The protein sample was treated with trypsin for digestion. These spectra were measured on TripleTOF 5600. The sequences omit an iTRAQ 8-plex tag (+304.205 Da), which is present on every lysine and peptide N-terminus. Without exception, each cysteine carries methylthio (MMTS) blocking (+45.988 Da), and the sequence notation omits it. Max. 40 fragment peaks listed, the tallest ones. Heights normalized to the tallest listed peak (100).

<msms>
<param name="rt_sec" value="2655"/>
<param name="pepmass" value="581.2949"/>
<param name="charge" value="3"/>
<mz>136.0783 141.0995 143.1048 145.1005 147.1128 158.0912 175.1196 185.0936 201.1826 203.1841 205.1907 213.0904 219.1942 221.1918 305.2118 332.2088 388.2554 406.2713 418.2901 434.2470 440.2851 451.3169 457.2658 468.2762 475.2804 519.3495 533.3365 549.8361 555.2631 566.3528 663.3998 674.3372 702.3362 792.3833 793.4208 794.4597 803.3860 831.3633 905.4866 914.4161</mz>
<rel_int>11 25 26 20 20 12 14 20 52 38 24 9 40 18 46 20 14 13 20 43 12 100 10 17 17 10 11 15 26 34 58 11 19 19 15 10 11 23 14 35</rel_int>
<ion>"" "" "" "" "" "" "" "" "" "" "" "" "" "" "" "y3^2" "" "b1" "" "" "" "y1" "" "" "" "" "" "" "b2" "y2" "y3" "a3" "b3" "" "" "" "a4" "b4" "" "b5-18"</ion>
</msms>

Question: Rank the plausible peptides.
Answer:
* TCFETFPDK | 99%

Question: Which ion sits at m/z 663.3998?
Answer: Ion y3 is the peak at m/z 663.3998: the last 3 residues (PDK), charge 1+.

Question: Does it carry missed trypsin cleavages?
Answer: No, none.

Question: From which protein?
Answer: Glycogen phosphorylase, brain form (PYGB, P11216), residues 325 to 333.